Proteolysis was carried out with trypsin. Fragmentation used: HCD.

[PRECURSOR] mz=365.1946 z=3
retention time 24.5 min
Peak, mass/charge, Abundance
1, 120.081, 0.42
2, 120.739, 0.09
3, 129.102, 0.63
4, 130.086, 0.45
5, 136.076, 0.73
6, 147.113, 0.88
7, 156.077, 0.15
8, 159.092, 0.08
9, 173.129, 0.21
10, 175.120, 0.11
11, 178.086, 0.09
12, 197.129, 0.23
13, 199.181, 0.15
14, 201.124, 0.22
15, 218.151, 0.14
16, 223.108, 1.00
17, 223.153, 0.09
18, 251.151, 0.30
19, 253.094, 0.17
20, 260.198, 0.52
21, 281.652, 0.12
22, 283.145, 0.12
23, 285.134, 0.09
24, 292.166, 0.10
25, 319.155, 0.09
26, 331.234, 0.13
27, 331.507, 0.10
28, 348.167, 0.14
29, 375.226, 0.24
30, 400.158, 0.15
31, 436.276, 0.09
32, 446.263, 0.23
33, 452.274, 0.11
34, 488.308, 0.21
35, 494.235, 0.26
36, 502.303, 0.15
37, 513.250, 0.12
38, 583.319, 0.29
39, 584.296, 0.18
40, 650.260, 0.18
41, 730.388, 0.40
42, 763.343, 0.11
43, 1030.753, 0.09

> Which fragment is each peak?
y1 +K 147.11
y2 +A 218.15
y3 +L 331.23
y4 +D 446.26
y5 +H 583.32
y5++ 292.17
y6 +F 730.39
b2 +LS 201.12
b6 763.34
y1-H2O 129.10
y1-NH3 130.09
a2 173.13
internal HD 253.09
internal FH 285.13
internal FHDL 513.25
imm F 120.08
imm Y 136.08

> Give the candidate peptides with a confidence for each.
LSYFHDLAK [confident, 99%]